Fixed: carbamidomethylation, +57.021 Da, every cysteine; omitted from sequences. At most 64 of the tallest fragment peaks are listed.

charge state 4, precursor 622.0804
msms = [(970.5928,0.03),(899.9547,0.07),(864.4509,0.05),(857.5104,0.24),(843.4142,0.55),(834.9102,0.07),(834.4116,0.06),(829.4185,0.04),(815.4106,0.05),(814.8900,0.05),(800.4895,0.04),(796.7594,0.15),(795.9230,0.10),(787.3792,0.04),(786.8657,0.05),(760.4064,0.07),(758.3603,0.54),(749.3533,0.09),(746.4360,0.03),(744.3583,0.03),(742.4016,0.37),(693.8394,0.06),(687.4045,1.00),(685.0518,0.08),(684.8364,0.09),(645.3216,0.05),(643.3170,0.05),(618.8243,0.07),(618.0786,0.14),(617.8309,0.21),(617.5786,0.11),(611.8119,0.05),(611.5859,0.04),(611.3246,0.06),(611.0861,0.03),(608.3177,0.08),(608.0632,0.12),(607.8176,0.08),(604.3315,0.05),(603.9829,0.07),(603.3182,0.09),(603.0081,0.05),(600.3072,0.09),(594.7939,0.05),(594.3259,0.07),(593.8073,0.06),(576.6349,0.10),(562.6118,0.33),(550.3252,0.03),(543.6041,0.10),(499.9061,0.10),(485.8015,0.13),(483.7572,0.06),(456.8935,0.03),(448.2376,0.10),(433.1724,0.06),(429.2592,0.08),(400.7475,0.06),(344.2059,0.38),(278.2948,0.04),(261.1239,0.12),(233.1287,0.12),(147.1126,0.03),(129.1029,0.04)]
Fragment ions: 147.1126 y1; 687.4045 y6; 344.2059 y6^2; 800.4895 y7; 400.7475 y7^2; 857.5104 y8; 429.2592 y8^2; 970.5928 y9; 485.8015 y9^2; 550.3252 y10^2; 760.4064 y14^2; 795.9230 y15^2; 864.4509 y16^2; 576.6349 y16^3; 685.0518 y19^3; 742.4016 y21^3; 796.7594 y22^3; 261.1239 b2; 433.1724 b4; 645.3216 b6; 448.2376 b8^2; 483.7572 b9^2; 643.3170 b12^2; 693.8394 b13^2; 758.3603 b14^2; 843.4142 b16^2; 899.9547 b17^2; 129.1029 y1-H2O; 684.8364 b13-H2O^2; 749.3533 b14-H2O^2; 834.4116 b16-H2O^2; 233.1287 a2; 617.5786 p-H2O^4; 617.8309 p-H2O^4 13C; 618.0786 p-H2O^4 13C2; 834.9102 b16-H2O^2 13C
Ranking:
  PYGDVLIHAGDFTELGLPSEVKK (99%)
Error: +1.0 ppm
Neutral mass: 2484.292 Da
Order not shown by the fragments: G3-D4, V5-L6, G10-F12, P18-K22

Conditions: Sample details: run type: standard. Fragmentation | HCD. The sample consists of synthetic peptides.